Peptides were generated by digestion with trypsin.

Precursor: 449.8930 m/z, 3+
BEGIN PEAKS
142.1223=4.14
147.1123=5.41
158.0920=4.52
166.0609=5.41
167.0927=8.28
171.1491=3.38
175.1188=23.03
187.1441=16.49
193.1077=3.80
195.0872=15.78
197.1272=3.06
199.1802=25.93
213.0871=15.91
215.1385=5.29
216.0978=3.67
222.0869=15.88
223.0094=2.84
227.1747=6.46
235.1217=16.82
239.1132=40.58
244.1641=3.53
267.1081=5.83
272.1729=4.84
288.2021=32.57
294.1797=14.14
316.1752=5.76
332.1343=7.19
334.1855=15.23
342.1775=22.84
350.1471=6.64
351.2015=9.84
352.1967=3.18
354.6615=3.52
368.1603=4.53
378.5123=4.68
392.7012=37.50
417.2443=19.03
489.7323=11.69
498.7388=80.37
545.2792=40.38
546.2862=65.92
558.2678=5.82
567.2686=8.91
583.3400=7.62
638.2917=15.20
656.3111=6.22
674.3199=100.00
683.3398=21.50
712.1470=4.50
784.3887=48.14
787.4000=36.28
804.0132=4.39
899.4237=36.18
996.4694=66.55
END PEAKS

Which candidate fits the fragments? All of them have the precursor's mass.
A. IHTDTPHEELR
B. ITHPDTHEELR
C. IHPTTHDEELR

B; ITHPDTHEELR. How many b and y ions match? 9 for A, 14 for B and 5 for C.

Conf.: 99%
Fragment matches:
y8++	498.7388
y8+	996.4694
y4+	546.2862
y6+	784.3887
internal TH	239.1132
y6++	392.7012
y7+	899.4237
y2+	288.2021
y1+	175.1188
y5++	342.1775
y5+	683.3398
y3+	417.2443
a2+	187.1441
internal PD	213.0871
b3-H2O+	334.1855
y8-H2O++	489.7323
y9++	567.2686
internal HPD	350.1471
internal HE	267.1081
y9-H2O++	558.2678
b2+	215.1385
y9+++	378.5123
y1-NH3+	158.0920
b3+	352.1967
b2-H2O+	197.1272